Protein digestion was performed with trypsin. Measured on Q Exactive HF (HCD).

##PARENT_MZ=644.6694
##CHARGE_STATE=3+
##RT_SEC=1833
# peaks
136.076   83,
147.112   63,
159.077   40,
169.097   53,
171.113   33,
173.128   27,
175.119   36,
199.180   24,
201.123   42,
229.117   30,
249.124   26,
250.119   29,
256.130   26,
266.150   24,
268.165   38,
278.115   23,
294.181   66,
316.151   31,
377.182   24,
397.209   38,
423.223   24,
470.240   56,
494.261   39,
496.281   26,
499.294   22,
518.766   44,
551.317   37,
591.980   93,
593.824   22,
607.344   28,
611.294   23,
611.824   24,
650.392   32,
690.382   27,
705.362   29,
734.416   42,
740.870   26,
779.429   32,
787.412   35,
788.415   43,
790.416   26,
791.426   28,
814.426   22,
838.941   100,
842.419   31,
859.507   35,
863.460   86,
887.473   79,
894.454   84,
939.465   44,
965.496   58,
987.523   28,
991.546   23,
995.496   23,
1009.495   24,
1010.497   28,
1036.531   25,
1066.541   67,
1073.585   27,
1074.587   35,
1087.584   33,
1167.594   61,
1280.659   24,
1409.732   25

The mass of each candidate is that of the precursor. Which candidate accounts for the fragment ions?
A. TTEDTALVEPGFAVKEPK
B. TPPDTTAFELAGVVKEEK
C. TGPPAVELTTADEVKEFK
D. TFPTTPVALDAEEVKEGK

C.

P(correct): 0.99
Interpreted peaks:
- 147.112: y1+
- 159.077: b2+
- 256.130: b3+
- 266.150: internal PPA
- 268.165: internal PAV
- 294.181: y2+
- 397.209: internal PAVE
- 423.223: y3+
- 494.261: internal PPAVE
- 551.317: y4+
- 591.980: y16+++
- 607.344: internal PPAVEL
- 650.392: y5+
- 705.362: y12++
- 779.429: y6+
- 790.416: y14++
- 838.941: y15++
- 887.473: y16++
- 894.454: y7+
- 965.496: y8+
- 1066.541: y9+
- 1167.594: y10+
- 1280.659: y11+
- 1409.732: y12+